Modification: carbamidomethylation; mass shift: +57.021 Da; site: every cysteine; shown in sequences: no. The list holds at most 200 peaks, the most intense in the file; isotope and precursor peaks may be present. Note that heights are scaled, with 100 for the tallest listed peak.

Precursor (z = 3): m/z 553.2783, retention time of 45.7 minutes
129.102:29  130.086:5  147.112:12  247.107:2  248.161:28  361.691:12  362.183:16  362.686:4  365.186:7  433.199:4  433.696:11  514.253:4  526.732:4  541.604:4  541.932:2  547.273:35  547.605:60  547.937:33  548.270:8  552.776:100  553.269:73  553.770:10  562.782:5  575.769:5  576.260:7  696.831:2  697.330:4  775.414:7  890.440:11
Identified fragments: 147.112 y1, 248.161 y2, 775.414 y7, 890.440 y8, 514.253 y9++, 562.782 y10++, 129.102 y1-H2O, 130.086 y1-NH3, 433.199 b7-H2O++, 433.696 b7-NH3++, 526.732 b9-NH3++, 575.769 b10-H2O++, 576.260 b10-NH3++, 696.831 b12-H2O++, 697.330 b12-NH3++, 547.273 precursor-H2O+++, 547.605 precursor-NH3+++, 547.937 precursor-NH3+++ iso1, 548.270 precursor-NH3+++ iso2
Candidates, best first: {"QYKNPHN[Deamidated]GEVIETK": 0.90}
Calculated monoisotopic mass: 1656.8107 Da
Error: +1.4 ppm
Intensity explained: 54%
Backbone bonds with an ion: 6 of 13
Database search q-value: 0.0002
Stretches of unproven order: Q1-N4, G8-E12

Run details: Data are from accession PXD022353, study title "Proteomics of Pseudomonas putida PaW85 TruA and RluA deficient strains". Species of origin: Pseudomonas putida KT2440. Conditions of this sample: strain: PaW85 (KT2440 isogenic); material: whole cells; genotype: truA deletion; medium: M9 glucose + casamino acids; time: mid-log phase. Enzymatic digestion was performed using trypsin. The data come from LTQ Orbitrap XL.